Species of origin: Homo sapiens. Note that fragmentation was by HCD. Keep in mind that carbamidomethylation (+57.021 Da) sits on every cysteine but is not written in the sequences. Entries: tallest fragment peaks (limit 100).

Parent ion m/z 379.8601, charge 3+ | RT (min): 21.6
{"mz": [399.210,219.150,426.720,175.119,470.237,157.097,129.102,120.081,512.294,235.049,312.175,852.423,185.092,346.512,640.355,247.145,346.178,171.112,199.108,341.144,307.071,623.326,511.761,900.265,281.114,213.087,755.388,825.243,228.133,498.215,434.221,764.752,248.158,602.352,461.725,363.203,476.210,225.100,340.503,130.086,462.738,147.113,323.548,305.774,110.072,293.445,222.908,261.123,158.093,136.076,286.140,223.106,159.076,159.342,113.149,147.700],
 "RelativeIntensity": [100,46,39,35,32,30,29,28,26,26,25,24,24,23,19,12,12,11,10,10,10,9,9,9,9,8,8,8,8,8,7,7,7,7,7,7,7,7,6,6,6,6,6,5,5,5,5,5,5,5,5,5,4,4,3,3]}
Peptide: TPSPDQISHR
Confidence: 99%
PTMs: none
Elemental formula: C47H76N16O17
Monoisotopic mass: 1136.5574 Da
Error: +0.9 ppm
Protein: Zinc finger CCCH-type antiviral protein 1 (ZC3HAV1, Q7Z2W4)
Position in protein: 273-282
Measured neutral mass: 1136.558 Da
Labelled peaks: 110.072 [Imm-H], 157.097 [int(PS-CO)], 158.093 [y1-NH3], 171.112 [a2], 175.119 [y1], 185.092 [int(PS)], 199.108 [b2], 213.087 [int(PD)], 225.100 [int(SH)], 286.140 [b3], 312.175 [y2], 341.144 [int(PDQ)], 346.178 [y9 3+], 399.210 [y3], 426.720 [y7 2+], 461.725 [y8-NH3 2+], 470.237 [y8 2+], 498.215 [b5], 512.294 [y4], 623.326 [y5-NH3], 640.355 [y5], 755.388 [y6]